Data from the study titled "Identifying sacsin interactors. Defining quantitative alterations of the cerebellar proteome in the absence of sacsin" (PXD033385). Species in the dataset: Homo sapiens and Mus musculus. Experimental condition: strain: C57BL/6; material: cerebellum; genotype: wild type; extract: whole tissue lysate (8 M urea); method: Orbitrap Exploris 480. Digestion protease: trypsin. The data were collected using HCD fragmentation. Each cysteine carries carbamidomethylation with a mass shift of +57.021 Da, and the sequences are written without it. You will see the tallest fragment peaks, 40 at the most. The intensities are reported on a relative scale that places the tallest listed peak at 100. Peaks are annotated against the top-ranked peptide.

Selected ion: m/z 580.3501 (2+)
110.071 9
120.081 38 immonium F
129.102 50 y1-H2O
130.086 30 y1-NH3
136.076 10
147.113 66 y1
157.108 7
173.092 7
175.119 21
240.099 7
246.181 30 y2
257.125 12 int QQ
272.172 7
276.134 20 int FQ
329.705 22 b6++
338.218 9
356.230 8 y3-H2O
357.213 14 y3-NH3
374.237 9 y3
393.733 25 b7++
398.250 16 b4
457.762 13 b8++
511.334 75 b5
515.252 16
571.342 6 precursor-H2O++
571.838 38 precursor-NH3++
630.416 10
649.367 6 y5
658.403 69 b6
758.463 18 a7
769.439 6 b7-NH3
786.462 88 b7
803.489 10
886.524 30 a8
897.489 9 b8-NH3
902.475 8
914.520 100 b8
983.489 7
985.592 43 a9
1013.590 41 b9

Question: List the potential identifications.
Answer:
* RAAVLFQQVK [very strong]

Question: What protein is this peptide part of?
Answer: WD repeat-containing protein 7 (WDR7, Q9Y4E6, Homo sapiens), residues 738 to 747 (other genes whose proteins hold it: 1).

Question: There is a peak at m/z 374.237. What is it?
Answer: The identity of the m/z 374.237 peak is y3: the last 3 residues (QVK), charge 1+.

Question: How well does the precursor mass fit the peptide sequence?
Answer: Theory gives m/z 580.3509; the error is then -1.4 ppm.

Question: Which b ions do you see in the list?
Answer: b4, b5, b6, b7, b8 and b9.